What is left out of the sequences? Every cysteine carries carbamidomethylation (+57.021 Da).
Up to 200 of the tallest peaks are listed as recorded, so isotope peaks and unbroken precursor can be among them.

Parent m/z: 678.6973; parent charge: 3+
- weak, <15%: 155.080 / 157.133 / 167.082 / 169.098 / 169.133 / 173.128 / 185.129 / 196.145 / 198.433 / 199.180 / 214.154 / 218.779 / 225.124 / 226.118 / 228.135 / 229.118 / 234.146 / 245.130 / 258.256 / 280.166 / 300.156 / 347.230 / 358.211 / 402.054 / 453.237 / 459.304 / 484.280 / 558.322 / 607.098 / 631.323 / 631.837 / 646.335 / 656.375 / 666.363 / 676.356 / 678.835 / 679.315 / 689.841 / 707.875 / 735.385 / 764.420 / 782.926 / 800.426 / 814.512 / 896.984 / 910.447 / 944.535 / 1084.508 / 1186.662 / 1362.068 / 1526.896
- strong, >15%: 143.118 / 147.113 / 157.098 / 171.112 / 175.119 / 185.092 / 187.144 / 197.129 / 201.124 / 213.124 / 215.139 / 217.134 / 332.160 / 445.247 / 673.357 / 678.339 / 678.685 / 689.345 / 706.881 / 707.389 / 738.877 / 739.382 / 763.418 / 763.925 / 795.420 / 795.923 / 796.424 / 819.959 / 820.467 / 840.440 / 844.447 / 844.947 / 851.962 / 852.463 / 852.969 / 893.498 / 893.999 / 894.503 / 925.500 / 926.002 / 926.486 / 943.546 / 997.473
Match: SPFLLVDRIEEM(+15.99)EVGKR
Chance of being right: 99%
Modified residues: oxidation on M12; Formula: C89H148N24O28S; Precursor error: +4.2 ppm; Intensity explained: 56%; Backbone bonds with an ion: 9 of 16; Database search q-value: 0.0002; From protein: 3-hydroxyacyl-[acyl-carrier-protein] dehydratase FabZ (fabZ, B0MI44); Precursor neutral mass: 2033.070 Da; Order not fixed by the main ion series: S1-P2, R8-E11, M12-E13, V14-K16
Assigned peaks: y13^2+ 795.420, y15^2+ 925.500, y14^2+ 851.962, y13^2+ iso1 795.923, y14^2+ iso1 852.463, y13-CH4SO^2+ 763.418, y15^2+ iso1 926.002, y15-CH4SO^2+ 893.498, y12^2+ 738.877, b3 332.160, y13-CH4SO^2+ iso1 763.925, y15-CH4SO^2+ iso1 893.999, a2 157.098, y14-CH4SO^2+ 819.959, b2 185.092, y12-CH4SO^2+ 706.881, y14-CH4SO^2+ iso1 820.467, y12^2+ iso1 739.382, y1 175.119, y13^2+ iso2 796.424, y14^2+ iso2 852.969, b4 445.247, y11^2+ 689.345, y15-CH4SO^2+ iso2 894.503, y4 459.304, y13-CH4SO^2+ iso2 764.420, y10^2+ 631.837, y7-CH4SO 800.426, b5 558.322, y6 735.385, y11^2+ iso1 689.841, int. PFL 358.211, b2-H2O 167.082

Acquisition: Species in the dataset: Anaerostipes caccae and Pseudoramibacter alactolyticus. Mid-exponential cell pellets lysed by bead beating in deoxycholate/B-PER, TCA precipitation, reduction/alkylation, trypsin digestion, C18 tip cleanup; label-free nanoLC-MS/MS on Q Exactive, C18, positive mode, Top10 DDA. Sample details: material: cells; time: mid-exponential phase. The digest was prepared with trypsin. Spectra were acquired by HCD fragmentation; the instrument was Q Exactive.